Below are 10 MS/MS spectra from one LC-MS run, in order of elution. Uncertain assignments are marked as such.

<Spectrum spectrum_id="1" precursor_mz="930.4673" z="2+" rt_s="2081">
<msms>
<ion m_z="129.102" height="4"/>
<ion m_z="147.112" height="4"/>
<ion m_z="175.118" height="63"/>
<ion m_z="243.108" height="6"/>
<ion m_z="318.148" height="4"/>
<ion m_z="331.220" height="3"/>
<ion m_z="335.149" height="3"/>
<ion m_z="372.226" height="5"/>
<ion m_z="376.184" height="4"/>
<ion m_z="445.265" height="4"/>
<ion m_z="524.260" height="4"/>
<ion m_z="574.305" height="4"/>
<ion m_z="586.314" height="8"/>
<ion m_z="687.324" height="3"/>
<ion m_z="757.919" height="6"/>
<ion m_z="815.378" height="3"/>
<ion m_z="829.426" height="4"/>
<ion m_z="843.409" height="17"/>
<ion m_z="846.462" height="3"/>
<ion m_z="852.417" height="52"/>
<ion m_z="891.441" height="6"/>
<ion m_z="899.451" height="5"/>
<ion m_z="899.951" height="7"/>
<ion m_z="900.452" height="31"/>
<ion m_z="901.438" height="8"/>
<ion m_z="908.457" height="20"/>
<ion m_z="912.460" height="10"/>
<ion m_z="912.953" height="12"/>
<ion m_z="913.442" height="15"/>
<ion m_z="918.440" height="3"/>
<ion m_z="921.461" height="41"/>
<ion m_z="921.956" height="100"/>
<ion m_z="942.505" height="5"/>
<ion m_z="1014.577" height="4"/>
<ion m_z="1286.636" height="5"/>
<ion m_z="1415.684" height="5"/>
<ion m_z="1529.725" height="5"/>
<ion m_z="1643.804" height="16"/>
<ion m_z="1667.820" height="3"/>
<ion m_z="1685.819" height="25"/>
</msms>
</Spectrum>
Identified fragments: no ion series assigned
First choice: unknown

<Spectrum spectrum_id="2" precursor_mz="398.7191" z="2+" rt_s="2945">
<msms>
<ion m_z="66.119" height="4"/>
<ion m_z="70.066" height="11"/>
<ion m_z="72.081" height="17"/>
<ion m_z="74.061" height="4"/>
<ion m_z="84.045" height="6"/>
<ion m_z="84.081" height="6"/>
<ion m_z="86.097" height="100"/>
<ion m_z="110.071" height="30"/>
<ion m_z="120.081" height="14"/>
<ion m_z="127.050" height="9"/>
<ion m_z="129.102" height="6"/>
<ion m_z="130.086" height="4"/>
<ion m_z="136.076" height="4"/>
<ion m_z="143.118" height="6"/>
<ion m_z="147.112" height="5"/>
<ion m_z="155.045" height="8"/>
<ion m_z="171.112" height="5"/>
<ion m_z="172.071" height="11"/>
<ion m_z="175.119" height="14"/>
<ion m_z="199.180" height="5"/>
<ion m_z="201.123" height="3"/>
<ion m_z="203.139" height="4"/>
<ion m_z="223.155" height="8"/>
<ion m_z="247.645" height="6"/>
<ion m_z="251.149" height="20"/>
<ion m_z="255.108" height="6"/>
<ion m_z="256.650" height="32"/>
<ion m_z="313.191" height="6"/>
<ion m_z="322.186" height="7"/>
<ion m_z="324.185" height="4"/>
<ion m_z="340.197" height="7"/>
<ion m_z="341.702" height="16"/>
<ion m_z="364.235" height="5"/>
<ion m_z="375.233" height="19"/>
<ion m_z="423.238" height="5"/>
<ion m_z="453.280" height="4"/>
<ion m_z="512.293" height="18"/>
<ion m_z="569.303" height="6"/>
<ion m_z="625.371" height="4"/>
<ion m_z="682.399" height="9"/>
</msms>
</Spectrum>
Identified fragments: [(203.14, "y2 +IA"), (340.20, "y3 +H"), (453.28, "y4 +L"), (625.37, "y6 +TA"), (313.19, "y6++"), (172.07, "b2 +GN"), (322.19, "y3-H2O"), (155.05, "b2-NH3"), (255.11, "b3-H2O"), (364.24, "internal LHI"), (423.24, "internal TALH"), (74.06, "imm. T"), (86.10, "imm. L/I"), (110.07, "imm. H")]
First choice: GNTALHIA
Conf.: low, 60%
Other possibilities: -

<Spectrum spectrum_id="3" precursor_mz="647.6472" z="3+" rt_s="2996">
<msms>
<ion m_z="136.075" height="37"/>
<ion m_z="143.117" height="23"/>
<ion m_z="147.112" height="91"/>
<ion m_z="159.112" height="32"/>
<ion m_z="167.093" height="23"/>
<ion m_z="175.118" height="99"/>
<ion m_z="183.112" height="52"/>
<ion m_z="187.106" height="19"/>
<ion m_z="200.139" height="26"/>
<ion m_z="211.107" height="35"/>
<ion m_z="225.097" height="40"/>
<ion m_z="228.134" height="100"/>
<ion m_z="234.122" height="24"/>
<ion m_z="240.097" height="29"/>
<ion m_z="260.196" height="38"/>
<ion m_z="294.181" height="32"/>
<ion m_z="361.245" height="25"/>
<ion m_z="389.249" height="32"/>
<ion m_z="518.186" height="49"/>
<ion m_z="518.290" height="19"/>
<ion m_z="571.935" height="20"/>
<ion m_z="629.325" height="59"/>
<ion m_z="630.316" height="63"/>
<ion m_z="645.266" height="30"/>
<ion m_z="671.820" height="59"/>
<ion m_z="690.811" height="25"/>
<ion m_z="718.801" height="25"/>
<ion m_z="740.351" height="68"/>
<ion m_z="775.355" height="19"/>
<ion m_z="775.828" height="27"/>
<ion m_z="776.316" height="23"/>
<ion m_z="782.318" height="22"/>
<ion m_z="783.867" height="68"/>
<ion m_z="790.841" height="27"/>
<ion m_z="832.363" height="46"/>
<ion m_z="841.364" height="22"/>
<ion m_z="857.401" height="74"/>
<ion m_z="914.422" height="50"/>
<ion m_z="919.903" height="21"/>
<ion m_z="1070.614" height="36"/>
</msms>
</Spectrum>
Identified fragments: [(147.11, "y1 +K"), (260.20, "y2 +I"), (361.25, "y3 +T"), (671.82, "y11++"), (740.35, "y12++ +H"), (783.87, "y13++ +S"), (857.40, "y14++ +F"), (571.94, "y14+++"), (914.42, "y15++ +N"), (228.13, "b2 +LN"), (690.81, "b11++"), (790.84, "b13++ +AE"), (841.36, "b14++ +T"), (775.36, "y13-NH3++"), (211.11, "b2-NH3"), (832.36, "b14-H2O++"), (200.14, "a2"), (225.10, "internal SH"), (136.08, "imm. Y")]
First choice: LNFSHGTHEYH[Carbamidomethyl]AETIK
Conf.: very low, 30%
Other possibilities: LNFSHGTH[Carbamidomethyl]EYHAETIK, very low, 30%

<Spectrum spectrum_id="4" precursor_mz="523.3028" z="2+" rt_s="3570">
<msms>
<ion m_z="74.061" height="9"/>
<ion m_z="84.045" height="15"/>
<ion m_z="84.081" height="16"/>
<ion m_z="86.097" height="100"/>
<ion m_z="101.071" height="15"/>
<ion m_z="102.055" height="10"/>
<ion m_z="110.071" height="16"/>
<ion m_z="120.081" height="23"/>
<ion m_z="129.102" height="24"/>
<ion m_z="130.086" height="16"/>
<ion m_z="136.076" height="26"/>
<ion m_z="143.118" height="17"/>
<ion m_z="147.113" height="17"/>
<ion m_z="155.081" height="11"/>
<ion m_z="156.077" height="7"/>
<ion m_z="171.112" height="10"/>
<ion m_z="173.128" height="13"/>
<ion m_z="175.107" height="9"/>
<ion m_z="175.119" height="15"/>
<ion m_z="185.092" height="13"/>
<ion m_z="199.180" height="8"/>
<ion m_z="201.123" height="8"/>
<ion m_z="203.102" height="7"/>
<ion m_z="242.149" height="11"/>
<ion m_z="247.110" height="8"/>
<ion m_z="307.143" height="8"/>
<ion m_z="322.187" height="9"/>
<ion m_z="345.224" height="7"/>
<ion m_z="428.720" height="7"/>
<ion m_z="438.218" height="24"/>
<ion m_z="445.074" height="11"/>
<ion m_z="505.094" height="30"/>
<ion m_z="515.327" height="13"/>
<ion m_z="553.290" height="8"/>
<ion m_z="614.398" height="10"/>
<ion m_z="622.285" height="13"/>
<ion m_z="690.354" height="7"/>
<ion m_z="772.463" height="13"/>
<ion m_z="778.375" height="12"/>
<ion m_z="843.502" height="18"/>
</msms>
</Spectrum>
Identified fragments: [(175.12, "y1 +R"), (345.22, "y3 +GL"), (515.33, "y5 +AV"), (614.40, "y6 +V"), (772.46, "y8 +SA"), (843.50, "y9 +A"), (203.10, "b2 +TT"), (185.09, "b2-H2O"), (74.06, "a1"), (175.11, "a2"), (242.15, "internal AVA"), (86.10, "imm. L/I")]
First choice: TTASAVAVGLR
Conf.: very high, 99%
Other possibilities: -

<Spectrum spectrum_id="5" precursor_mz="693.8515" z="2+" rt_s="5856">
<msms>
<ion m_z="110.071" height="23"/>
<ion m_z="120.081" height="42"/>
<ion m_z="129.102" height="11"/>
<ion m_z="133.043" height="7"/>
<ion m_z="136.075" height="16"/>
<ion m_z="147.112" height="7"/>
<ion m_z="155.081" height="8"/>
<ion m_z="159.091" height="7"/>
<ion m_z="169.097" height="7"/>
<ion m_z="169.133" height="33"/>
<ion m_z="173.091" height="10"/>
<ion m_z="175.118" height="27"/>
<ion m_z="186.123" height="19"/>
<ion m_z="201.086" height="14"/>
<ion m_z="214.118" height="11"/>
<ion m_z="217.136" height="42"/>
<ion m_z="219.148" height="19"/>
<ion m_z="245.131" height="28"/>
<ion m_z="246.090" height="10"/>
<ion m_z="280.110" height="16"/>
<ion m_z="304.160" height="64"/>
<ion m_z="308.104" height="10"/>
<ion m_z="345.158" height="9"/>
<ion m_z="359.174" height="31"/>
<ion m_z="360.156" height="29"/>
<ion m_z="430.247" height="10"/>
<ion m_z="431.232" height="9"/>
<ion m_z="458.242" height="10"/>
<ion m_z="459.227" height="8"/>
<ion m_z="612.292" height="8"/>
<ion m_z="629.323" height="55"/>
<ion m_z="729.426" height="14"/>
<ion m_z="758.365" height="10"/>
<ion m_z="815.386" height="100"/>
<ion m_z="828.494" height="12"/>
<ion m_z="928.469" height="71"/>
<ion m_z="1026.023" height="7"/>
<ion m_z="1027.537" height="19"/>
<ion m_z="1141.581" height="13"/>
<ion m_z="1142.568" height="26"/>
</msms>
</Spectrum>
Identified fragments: [(175.12, "y1 +R"), (304.16, "y2 +E"), (815.39, "y7"), (928.47, "y8 +I"), (1027.54, "y9 +V"), (1142.57, "y10 +N[Deamidated]"), (245.13, "b2 +IM"), (360.16, "b3 +N[Deamidated]"), (459.23, "b4 +V"), (629.32, "b6 +IG"), (758.37, "b7 +E"), (612.29, "y5-NH3"), (217.14, "a2"), (431.23, "a4")]
First choice: IMN[Deamidated]VIGEPIDER
Conf.: high, 90%
Other possibilities: IMNVIGEPIDER with an M+1 precursor, very low, 5%

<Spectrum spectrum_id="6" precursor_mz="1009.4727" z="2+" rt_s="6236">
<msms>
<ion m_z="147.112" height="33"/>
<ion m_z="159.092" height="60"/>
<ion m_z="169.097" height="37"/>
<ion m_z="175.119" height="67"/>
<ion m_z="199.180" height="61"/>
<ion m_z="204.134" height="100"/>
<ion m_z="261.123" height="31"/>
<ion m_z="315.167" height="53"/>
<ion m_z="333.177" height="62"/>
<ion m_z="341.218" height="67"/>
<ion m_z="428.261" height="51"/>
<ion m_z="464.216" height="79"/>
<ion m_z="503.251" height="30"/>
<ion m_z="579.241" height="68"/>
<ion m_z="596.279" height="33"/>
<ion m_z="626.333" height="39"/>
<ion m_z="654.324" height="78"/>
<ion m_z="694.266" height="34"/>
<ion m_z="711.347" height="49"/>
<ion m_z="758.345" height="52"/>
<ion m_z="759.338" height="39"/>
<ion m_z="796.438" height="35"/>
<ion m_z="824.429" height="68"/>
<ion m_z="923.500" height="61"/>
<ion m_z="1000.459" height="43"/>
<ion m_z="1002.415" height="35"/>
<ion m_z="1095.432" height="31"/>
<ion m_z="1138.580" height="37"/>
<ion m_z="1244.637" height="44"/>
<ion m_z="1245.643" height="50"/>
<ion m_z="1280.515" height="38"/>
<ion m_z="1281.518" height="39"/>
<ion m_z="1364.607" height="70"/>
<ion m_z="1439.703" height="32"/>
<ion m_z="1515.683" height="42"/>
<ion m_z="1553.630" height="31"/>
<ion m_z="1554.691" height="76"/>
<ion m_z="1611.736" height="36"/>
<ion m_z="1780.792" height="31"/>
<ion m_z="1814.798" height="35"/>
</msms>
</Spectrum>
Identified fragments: [(204.13, "y1 +K[Carbamidomethyl]"), (333.18, "y2 +E"), (464.22, "y3 +M"), (579.24, "y4 +D"), (694.27, "y5 +D"), (1095.43, "y8 +TNW"), (1515.68, "y12"), (758.35, "y12++"), (261.12, "b2 +YP"), (503.25, "b4 +IE"), (923.50, "b8"), (1138.58, "b10 +TN"), (1439.70, "b12 +WD"), (1554.69, "b13 +D"), (1814.80, "b15 +ME"), (315.17, "y2-H2O"), (654.32, "b11-NH3++"), (711.35, "b12-H2O++"), (1000.46, "precursor-H2O++"), (159.09, "imm. W")]
First choice: YPIEHGIITNWDDMEK[Carbamidomethyl]
Conf.: moderate, 65%
Other possibilities: YPIEHGIITNWDDME[Carbamidomethyl]K, very low, 10%

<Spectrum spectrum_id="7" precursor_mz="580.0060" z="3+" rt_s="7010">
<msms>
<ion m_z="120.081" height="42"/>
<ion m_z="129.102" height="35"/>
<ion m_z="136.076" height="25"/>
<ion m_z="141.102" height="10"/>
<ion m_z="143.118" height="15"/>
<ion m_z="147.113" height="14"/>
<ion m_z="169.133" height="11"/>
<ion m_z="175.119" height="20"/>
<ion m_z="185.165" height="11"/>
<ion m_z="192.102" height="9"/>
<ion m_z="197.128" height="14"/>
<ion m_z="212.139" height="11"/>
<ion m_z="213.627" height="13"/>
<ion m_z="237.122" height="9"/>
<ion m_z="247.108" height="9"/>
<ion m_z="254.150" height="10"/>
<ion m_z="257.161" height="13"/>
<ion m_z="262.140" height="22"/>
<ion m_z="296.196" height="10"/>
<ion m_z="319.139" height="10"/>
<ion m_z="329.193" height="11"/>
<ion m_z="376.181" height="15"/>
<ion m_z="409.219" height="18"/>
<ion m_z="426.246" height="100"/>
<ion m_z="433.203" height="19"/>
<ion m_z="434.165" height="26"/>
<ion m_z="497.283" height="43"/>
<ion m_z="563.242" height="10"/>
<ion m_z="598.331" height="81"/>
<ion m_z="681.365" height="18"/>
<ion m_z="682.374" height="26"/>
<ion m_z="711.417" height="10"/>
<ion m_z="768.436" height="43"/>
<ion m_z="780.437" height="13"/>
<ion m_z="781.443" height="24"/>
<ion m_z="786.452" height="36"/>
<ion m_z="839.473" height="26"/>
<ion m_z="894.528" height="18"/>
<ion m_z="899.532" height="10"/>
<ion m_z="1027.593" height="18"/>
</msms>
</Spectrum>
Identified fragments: [(175.12, "y1 +R"), (329.19, "y3 +PG"), (426.25, "y4 +P"), (213.63, "y4++"), (497.28, "y5 +A"), (598.33, "y6 +T"), (711.42, "y7 +I"), (768.44, "y8 +G"), (839.47, "y9 +A"), (257.16, "b2 +AK[Carbamidomethyl]"), (786.45, "b7"), (899.53, "b8 +I"), (1027.59, "b10 +AG"), (409.22, "y4-NH3"), (120.08, "b2-H2O++"), (169.13, "internal PV-CO"), (197.13, "internal PV"), (296.20, "internal PVV")]
First choice: AK[Carbamidomethyl]PVVSFIAGITAPPGR
Conf.: low, 40%
Other possibilities: [Carbamidomethyl]-AKPVVSFIAGITAPPGR, very low, 30%

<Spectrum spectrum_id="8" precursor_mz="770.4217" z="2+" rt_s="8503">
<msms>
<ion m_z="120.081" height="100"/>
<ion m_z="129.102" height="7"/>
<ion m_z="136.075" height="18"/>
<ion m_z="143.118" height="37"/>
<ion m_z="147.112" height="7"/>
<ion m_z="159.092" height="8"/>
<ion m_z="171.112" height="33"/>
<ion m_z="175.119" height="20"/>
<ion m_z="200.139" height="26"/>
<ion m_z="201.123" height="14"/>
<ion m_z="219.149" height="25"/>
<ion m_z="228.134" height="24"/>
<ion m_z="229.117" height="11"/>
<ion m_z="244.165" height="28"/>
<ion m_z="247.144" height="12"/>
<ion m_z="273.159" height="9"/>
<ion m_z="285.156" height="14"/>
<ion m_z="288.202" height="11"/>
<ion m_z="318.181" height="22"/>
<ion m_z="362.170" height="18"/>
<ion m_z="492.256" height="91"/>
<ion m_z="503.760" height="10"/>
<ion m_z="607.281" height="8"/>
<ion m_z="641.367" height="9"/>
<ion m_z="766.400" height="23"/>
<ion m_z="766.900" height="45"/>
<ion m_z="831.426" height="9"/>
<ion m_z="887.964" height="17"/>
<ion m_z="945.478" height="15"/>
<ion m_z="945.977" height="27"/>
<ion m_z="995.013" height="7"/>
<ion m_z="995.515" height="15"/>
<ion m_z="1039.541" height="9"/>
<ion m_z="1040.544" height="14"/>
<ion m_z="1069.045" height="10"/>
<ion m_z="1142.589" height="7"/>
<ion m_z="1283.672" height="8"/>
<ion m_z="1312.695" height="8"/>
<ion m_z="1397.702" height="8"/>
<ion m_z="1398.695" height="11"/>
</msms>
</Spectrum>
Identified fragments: [(147.11, "y1 +K"), (244.17, "y2 +P"), (1142.59, "y10"), (1312.70, "y12 +GL"), (228.13, "b2 +NL"), (285.16, "b3 +G"), (129.10, "y1-H2O"), (200.14, "a2")]
First choice: NLGLEELGIELDPK
Conf.: moderate, 70%
Other possibilities: -

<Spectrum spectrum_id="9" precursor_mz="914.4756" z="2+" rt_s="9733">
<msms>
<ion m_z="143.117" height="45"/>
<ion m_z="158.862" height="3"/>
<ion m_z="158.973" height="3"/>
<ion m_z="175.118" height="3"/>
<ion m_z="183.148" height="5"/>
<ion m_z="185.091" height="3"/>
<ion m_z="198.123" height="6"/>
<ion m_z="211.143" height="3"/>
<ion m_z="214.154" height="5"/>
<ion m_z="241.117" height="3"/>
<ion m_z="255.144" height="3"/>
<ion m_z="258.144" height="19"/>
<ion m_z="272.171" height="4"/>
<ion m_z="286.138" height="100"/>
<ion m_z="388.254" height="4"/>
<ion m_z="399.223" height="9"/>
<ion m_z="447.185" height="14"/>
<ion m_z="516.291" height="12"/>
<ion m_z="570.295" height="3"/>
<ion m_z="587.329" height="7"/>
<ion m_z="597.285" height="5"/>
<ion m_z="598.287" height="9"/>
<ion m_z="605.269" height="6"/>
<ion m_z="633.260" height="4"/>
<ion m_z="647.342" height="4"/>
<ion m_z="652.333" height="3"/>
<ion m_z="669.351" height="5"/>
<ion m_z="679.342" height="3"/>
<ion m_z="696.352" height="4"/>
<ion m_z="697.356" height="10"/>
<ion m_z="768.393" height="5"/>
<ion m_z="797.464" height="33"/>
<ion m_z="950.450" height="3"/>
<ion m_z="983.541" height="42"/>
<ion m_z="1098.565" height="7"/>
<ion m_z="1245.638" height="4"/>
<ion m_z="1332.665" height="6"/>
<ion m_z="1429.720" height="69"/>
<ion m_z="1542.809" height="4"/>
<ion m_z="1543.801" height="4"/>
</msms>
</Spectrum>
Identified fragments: [(175.12, "y1 +R"), (272.17, "y2 +P"), (516.29, "y4 +PF"), (587.33, "y5 +A"), (797.46, "y7 +PI"), (983.54, "y8 +W"), (1098.57, "y9 +D"), (1245.64, "y10 +F"), (1332.67, "y11 +S"), (1429.72, "y12 +P"), (1542.81, "y13 +I"), (286.14, "b2 +[Carbamidomethyl]-ID"), (399.22, "b3 +I"), (255.14, "y2-NH3"), (570.30, "y5-NH3"), (143.12, "a1"), (258.14, "a2"), (183.15, "internal IP-CO"), (185.09, "internal PS"), (211.14, "internal IP"), (447.19, "internal PSFD"), (633.26, "internal PSFDW"), (1543.80, "y13 isotope")]
First choice: [Carbamidomethyl]-IDIPSFDWPIAPFPR
Conf.: moderate, 70%
Other possibilities: ID[Carbamidomethyl]IPSFDWPIAPFPR, very low, 5%

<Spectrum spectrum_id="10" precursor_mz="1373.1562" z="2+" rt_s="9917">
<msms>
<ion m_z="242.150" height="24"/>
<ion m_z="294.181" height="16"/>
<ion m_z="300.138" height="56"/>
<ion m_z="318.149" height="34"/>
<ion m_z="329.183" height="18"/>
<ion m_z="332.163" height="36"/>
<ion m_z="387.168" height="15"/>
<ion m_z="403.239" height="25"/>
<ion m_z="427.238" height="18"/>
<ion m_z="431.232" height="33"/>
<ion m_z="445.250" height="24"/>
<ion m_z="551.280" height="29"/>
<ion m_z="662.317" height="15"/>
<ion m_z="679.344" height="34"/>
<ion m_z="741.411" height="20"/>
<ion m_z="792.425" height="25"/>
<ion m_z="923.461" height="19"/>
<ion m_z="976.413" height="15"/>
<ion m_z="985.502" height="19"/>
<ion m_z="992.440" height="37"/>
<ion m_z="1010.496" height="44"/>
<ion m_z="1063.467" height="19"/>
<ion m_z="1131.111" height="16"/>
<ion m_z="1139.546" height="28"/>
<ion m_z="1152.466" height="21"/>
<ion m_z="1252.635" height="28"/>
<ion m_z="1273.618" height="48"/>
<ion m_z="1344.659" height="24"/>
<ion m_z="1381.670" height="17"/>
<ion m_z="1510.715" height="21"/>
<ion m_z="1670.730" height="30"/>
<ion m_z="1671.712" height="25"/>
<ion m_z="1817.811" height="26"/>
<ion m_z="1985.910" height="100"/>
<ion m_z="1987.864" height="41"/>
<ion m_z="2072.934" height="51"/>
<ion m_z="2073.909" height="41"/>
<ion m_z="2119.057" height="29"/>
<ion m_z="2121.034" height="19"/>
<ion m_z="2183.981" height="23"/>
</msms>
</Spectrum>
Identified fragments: [(294.18, "y2 +FK"), (551.28, "y4 +EQ"), (679.34, "y5 +Q"), (792.43, "y6 +I"), (923.46, "y7 +M"), (1010.50, "y8 +S"), (1139.55, "y9 +E"), (1252.64, "y10 +L"), (1381.67, "y11 +E"), (1510.72, "y12 +E"), (1670.73, "y13 +C[Carbamidomethyl]"), (1817.81, "y14 +F"), (1985.91, "y16 +PA"), (2072.93, "y17 +S"), (318.15, "b3 +VSM"), (431.23, "b4 +I"), (662.32, "y5-NH3"), (2183.98, "y18-NH3"), (300.14, "b3-H2O"), (403.24, "a4"), (242.15, "internal LQ"), (329.18, "internal LQS"), (332.16, "internal SMI"), (445.25, "internal SMIL")]
First choice: VSMILQSPAFC[Carbamidomethyl]EELESMIQEQFK with an M+1 precursor
Conf.: very high, 99%
Other possibilities: -

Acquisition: Origin (species): Mus musculus. Conditions of this sample: genotype: wild type. Enzyme used for proteolysis: trypsin. Mass spectrometer Q Exactive Plus, fragmentation HCD.